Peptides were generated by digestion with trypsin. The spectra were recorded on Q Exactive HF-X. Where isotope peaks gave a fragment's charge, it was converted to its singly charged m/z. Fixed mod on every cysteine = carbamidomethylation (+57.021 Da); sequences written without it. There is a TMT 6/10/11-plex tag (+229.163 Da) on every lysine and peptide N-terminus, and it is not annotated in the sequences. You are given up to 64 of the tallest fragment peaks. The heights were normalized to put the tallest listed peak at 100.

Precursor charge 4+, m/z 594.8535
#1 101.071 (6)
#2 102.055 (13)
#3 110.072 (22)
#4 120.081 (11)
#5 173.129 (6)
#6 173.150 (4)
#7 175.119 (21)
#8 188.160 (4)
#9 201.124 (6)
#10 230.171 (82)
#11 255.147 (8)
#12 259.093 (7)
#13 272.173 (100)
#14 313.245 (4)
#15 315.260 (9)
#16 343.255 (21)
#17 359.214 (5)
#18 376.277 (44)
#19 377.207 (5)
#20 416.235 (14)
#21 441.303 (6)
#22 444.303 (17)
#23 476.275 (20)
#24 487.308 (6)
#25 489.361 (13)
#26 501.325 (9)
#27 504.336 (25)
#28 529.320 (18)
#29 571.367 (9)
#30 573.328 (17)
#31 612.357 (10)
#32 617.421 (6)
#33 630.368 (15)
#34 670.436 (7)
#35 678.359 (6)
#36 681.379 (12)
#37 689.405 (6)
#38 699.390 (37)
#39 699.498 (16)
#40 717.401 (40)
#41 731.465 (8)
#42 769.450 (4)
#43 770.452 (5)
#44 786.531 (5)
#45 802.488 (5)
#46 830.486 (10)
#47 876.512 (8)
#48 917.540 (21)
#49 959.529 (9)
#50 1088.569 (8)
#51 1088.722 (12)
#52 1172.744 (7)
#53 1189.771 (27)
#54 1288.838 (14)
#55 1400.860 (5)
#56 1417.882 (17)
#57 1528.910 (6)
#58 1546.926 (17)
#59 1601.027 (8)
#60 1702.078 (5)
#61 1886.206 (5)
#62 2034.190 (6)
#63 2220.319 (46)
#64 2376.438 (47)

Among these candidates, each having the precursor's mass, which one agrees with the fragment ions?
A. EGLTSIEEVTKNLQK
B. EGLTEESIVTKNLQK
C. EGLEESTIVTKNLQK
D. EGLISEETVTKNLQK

Answer: A
b and y ions that find a matching peak: 17 for A, 12 for B, 11 for C and 11 for D.

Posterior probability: 99%
Interpreted peaks: 101.071 is imm Q, 102.055 is imm E, 230.171 is whole tag, 359.214 is b1, 376.277 is y1, 416.235 is b2, 487.308 is y2-NH3, 501.325 is a3, 504.336 is y2, 529.320 is b3, 612.357 is b4-H2O, 617.421 is y3, 630.368 is b4, 689.405 is a5, 699.390 is b5-H2O, 717.401 is b5, 731.465 is y4, 802.488 is a6, 830.486 is b6, 959.529 is b7, 1088.569 is b8, 1088.722 is y5, 1172.744 is y6-NH3, 1189.771 is y6, 1288.838 is y7, 1400.860 is y8-NH3, 1417.882 is y8, 1528.910 is y9-H2O, 1546.926 is y9